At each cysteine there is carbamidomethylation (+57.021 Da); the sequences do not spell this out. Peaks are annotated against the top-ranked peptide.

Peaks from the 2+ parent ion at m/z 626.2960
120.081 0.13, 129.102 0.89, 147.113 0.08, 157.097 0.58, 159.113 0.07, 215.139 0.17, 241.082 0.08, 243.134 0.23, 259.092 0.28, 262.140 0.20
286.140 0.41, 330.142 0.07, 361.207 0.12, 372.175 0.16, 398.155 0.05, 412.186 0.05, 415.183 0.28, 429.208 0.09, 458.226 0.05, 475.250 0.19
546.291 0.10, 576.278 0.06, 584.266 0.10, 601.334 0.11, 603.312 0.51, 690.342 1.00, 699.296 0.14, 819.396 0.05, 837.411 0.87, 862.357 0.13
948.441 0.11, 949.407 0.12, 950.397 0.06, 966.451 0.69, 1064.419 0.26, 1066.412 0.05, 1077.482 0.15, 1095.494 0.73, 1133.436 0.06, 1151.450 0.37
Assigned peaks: y_7 at 690.34 | a_1 at 129.10 | y_8 at 837.41 | y_10 at 1095.49 | y_9 at 966.45 | b_1 at 157.10 | y_6 at 603.31 | b_2 at 286.14 | int(EE) at 259.09 | b_3 at 415.18 | y_2 at 262.14 | y_4 at 475.25 | y_10-H2O at 1077.48 | F immonium at 120.08 | y_3 at 361.21 | y_9-H2O at 948.44 | y_5 at 546.29 | int(EE-H2O) at 241.08 | y_1 at 147.11 | int(SGAN) at 330.14 | y_4-NH3 at 458.23 | y_8-H2O at 819.40
Call: [+43.0058]-IEEFSGANVDK
Conf.: moderate
Observed mass: 1250.577 Da

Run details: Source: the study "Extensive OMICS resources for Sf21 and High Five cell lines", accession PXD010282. Organisms in this study: Spodoptera frugiperda and Trichoplusia ni. The sample: strain: High Five; material: cells; extract: tryptic peptides, high pH reversed-phase prefractionated; method: MaxQuant Andromeda peak list, HCD FTMS. The digestion used trypsin. Fragments with a clear isotope pattern were recalculated as singly charged ions.